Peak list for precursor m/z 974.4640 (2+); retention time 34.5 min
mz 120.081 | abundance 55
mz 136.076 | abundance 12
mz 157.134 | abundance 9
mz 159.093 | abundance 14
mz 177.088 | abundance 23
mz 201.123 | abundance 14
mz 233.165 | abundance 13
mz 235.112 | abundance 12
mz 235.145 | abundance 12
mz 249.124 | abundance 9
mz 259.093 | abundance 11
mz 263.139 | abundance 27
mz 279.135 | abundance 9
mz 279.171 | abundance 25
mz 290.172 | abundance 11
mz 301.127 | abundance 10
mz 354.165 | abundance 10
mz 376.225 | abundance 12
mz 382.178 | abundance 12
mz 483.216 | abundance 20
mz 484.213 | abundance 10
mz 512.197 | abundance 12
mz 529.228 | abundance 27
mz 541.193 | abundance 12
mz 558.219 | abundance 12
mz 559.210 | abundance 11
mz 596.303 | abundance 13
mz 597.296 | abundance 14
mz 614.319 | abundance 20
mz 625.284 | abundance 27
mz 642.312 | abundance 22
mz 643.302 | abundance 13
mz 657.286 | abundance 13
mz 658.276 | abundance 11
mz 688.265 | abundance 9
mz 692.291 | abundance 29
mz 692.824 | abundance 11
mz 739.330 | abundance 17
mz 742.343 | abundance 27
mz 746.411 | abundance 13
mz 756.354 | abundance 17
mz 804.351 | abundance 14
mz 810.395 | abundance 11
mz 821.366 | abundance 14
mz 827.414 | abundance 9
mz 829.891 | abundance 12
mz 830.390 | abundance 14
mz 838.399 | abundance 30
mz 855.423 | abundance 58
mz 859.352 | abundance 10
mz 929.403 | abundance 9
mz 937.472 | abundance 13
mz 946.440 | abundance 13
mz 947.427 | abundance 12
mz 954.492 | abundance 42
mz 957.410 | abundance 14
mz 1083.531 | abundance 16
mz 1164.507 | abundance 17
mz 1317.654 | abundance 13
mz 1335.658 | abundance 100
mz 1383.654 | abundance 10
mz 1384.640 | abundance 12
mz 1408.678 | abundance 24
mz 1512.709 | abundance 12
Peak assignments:
- 177.088: y2 +SA
- 290.172: y3 +I
- 529.228: b5
- 642.312: b6 +I
- 756.354: b7 +N
- 855.423: b8 +V
- 954.492: b9 +V
- 1083.531: b10 +E
- 1383.654: b13 +GNE
- 512.197: b5-NH3
- 625.284: b6-NH3
- 739.330: b7-NH3
- 838.399: b8-NH3
- 937.472: b9-NH3
- 614.319: a6
- 120.081: immonium F
What it could be: {"LGEDNINVVEGNEQFISA": "good, 90%"}
Modified residues: none
Precursor error: -4.5 ppm
Explained intensity: 35%
Observed mass: 1946.913 Da

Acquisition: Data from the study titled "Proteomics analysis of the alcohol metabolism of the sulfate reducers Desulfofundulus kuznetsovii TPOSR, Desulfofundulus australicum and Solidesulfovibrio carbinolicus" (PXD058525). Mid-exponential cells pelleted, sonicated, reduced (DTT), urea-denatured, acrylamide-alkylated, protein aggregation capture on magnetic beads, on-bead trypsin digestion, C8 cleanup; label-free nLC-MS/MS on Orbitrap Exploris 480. Recorded for this sample: organism: Desulfofundulus kuznetsovii; strain: TPOSR; material: cells; genotype: wild type; treatment: electron donor: butanol; dose: 5 mM; medium: sulfate basal medium with cobalt and vitamin B12; time: mid-exponential phase; setting: 55 °C. Digestion was done with trypsin. Instrument = Orbitrap Exploris 480; fragmentation = HCD.